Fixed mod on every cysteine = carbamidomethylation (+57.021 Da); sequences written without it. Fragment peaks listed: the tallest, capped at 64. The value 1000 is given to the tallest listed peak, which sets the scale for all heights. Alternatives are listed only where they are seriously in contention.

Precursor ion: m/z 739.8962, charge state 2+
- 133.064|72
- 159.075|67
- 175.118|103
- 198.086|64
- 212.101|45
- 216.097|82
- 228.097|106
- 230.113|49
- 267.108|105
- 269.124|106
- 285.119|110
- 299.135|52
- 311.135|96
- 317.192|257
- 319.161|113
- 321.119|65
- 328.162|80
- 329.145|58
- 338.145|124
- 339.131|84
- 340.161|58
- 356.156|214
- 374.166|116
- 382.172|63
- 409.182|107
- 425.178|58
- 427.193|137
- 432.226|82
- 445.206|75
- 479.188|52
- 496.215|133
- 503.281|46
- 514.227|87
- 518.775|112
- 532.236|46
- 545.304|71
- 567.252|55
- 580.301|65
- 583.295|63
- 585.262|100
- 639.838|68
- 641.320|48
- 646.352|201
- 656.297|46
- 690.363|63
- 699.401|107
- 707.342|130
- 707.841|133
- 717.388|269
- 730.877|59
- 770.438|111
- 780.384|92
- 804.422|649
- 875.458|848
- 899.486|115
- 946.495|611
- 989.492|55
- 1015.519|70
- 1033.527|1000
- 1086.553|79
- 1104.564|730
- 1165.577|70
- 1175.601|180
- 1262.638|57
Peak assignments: {"y3": 319.161, "y5": 503.281, "y10 2+": 518.775, "b5": 580.301, "y11 2+": 583.295, "y12 2+": 639.838, "y13 2+": 690.363, "y7": 699.401, "parent-H2O 2+": 730.877, "y8": 770.438, "b7": 780.384, "y9": 899.486, "y11": 1165.577}
Potential peptides: {"VTIEHEAPVALGDK": "fairly confident"}
Modifications: none | Error: +0.1 ppm | Intensity explained: 12% | Bond coverage: 9 of 13 | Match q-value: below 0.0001 | Source protein: Conserved protein (Rv0466, O53751) | Position in protein: 206-219 | Species: Mycobacterium tuberculosis | Observed mass: 1477.778 Da | Residues the ladder does not order: P8-V9, A10-L11, G12-K14
Probable co-eluting peptide: GASSAASAASATIDAAR (2+), giving y1 175.118, b3 216.097, y3 317.192, b5 374.166, b6 445.206, b7 532.236, y5 545.304, y6 646.352, y7 717.388, y8 804.422, y9 875.458, y10 946.495, y11 1033.527, y12 1104.564, y13 1175.601, y14 1262.638

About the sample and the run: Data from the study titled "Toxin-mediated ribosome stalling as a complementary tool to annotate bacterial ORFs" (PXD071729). The sample was sourced from Mycobacterium tuberculosis H37Rv. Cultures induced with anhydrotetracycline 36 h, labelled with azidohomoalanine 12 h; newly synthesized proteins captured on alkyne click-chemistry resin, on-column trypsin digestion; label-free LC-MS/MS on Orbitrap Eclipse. Digestion protease: trypsin. Instrument for these spectra: Orbitrap Eclipse.